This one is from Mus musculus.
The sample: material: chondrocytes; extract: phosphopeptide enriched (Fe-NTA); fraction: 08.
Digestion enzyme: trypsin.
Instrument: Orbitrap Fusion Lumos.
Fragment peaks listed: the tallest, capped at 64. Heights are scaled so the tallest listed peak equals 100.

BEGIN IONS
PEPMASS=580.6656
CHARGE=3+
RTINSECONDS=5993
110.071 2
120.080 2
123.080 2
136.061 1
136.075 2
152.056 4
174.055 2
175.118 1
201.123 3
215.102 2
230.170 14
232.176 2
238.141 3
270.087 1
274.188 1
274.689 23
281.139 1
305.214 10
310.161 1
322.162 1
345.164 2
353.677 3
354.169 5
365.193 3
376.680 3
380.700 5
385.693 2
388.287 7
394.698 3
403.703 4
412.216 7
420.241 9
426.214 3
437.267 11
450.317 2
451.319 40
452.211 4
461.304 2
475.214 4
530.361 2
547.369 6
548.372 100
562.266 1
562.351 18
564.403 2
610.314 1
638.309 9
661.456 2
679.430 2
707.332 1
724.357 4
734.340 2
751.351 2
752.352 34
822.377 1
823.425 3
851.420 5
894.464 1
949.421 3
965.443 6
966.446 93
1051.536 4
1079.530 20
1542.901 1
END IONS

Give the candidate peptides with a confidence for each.
[+304.2071]-DW[+31.9898]NVDLIPK[+304.2071] (90%)

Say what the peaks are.
int VD 215.10; y2^2+ 274.69; intact tag 305.21; b1 420.24; y1 451.32; y2-18 530.36; y2 548.37; a2 610.31; b2 638.31; y3 661.46; a3 724.36; b3-18 734.34; b3 752.35; a4 823.43; b4 851.42; b5-17 949.42; b5 966.45; a6 1051.54; b6 1079.53

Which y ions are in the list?
y1, y2 and y3.